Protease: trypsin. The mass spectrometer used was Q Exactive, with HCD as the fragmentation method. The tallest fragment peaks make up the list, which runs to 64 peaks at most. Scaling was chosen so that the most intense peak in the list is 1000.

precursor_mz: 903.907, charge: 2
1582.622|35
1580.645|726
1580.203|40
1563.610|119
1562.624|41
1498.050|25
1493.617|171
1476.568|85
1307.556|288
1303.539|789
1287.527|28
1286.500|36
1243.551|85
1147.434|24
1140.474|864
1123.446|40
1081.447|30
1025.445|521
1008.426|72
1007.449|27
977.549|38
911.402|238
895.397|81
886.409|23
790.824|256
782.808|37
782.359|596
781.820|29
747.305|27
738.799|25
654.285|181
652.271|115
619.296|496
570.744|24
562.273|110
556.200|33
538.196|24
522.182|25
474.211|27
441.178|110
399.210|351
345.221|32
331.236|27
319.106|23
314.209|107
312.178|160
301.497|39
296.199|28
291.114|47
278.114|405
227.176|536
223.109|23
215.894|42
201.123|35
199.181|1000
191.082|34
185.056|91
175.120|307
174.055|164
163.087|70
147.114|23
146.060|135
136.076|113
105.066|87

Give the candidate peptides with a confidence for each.
LISW[Trp->Kynurenin]YDNEYGYSHR
Match confidence: 90%

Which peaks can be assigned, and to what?
* 136.076 = Y immonium
* 175.120 = y1
* 199.181 = a2
* 201.123 = internal-IS
* 227.176 = b2
* 278.114 = internal-SW[Trp->Kynurenin]
* 296.199 = b3-H2O
* 312.178 = y2
* 314.209 = b3
* 399.210 = y3
* 441.178 = internal-SW[Trp->Kynurenin]Y
* 522.182 = internal-YDNE
* 562.273 = y4
* 570.744 = y9^2+
* 619.296 = y5
* 652.271 = y10^2+
* 738.799 = y11-NH3^2+
* 747.305 = y11^2+
* 781.820 = y12-H2O^2+
* 790.824 = y12^2+
* 895.397 = p-NH3^2+
* 911.402 = y7
* 1007.449 = b8-H2O
* 1008.426 = b8-NH3
* 1123.446 = y9-NH3
* 1140.474 = y9
* 1286.500 = y10-NH3
* 1303.539 = y10
* 1493.617 = y11
* 1562.624 = y12-H2O
* 1563.610 = y12-NH3
* 1580.645 = y12

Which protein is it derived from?
Glyceraldehyde-3-phosphate dehydrogenase, testis-specific (GAPDHS, O14556, Homo sapiens), residues 382 to 395; number of other genes with the same peptide: 7.

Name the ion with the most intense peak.
That peak, m/z 199.181, is a2: the first 2 residues (LI), charge 1+, minus CO.